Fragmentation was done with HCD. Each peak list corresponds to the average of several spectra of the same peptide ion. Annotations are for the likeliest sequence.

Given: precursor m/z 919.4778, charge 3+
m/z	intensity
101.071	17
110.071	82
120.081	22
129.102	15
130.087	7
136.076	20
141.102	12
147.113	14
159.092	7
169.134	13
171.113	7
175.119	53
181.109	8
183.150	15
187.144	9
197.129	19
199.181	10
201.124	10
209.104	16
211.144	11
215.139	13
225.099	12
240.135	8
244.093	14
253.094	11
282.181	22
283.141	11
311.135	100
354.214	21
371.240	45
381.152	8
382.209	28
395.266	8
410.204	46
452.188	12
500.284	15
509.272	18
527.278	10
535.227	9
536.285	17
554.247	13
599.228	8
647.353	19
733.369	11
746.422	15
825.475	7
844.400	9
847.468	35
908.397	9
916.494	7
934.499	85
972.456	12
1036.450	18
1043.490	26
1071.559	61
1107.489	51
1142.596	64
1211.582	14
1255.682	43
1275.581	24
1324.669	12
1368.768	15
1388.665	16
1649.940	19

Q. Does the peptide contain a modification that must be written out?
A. Yes. What should be reported: cyclisation to pyroglutamate on Q1 and oxidation on M6.

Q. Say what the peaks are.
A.
175.119  y1 +R
371.240  y3 +PV
500.284  y4 +E
647.353  y5 +F
746.422  y6 +V
847.468  y7 +T
934.499  y8 +S
1071.559  y9 +H
536.285  y9^2+
1142.596  y10 +A
1255.682  y11 +I
1368.768  y12 +I
1649.940  y15 +PAL
825.475  y15^2+
311.135  b3 +Q(pyro)AQ
410.204  b4 +V
509.272  b5 +V
908.397  b8 +M(ox)HD
1036.450  b9 +Q
1107.489  b10 +A
554.247  b10^2+
1275.581  b12 +PA
1388.665  b13 +L
354.214  y3-NH3
916.494  y8-H2O
527.278  y9-H2O^2+
844.400  b8-CH4SO
972.456  b9-CH4SO
1043.490  b10-CH4SO
1211.582  b12-CH4SO
1324.669  b13-CH4SO
283.141  a3
382.209  a4
169.134  int PV-CO
181.109  int AH-CO
197.129  int PV
201.124  int TV
209.104  int AH
225.099  int HS
240.135  int APA
244.093  int DQ
253.094  int HD
282.181  int PAL
381.152  int HDQ
395.266  int PALI
452.188  int HDQA
101.071  imm Q
110.071  imm H
120.081  imm F

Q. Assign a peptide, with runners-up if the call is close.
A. Q(pyro)AQVVM(ox)HDQAPALIIAHSTVFEPVR, probability 99%

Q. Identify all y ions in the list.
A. y1, y3, y4, y5, y6, y7, y8, y9, y10, y11, y12 and y15.

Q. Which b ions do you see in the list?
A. b3, b4, b5, b8, b9, b10, b12 and b13.